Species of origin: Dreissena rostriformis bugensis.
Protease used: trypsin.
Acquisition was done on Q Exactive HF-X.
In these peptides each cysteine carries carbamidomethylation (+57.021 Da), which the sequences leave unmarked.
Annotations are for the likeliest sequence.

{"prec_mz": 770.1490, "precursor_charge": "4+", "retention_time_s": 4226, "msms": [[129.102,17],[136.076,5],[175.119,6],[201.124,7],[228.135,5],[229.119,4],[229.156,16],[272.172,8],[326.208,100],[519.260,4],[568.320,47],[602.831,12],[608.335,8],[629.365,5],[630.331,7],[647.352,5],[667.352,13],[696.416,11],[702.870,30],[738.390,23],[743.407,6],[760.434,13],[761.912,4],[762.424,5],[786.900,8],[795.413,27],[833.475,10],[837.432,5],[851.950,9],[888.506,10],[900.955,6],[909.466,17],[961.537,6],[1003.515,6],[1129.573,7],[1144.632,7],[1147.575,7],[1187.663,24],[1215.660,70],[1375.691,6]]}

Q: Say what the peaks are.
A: y1 = 175.119, y2 = 272.172, y5 = 568.320, y6 = 696.416, y7 = 833.475, y8 = 961.537, y11^2 = 602.831, y12^2 = 667.352, y13^2 = 702.870, y14^2 = 738.390, y15^2 = 795.413, y16^2 = 851.950, y17^2 = 909.466, b5 = 647.352, b6 = 760.434, b8 = 1003.515, b10 = 1147.575, b12 = 1375.691, b15^2 = 837.432, y15-NH3^2 = 786.900, y17-NH3^2 = 900.955, b5-NH3 = 630.331, b6-NH3 = 743.407, b10-H2O = 1129.573, int SL = 201.124, int NI = 228.135, int LD = 229.119, int IYQN = 519.260, Y immonium = 136.076

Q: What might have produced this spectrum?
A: KIYQNIQDGSLDLNAAESGVQHKPAQPR
Probability correct: 99%

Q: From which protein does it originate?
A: Ras-related protein Rab-14 (DPMN_145838, A0A9D4F6T5, Dreissena polymorpha), residues 152 to 179.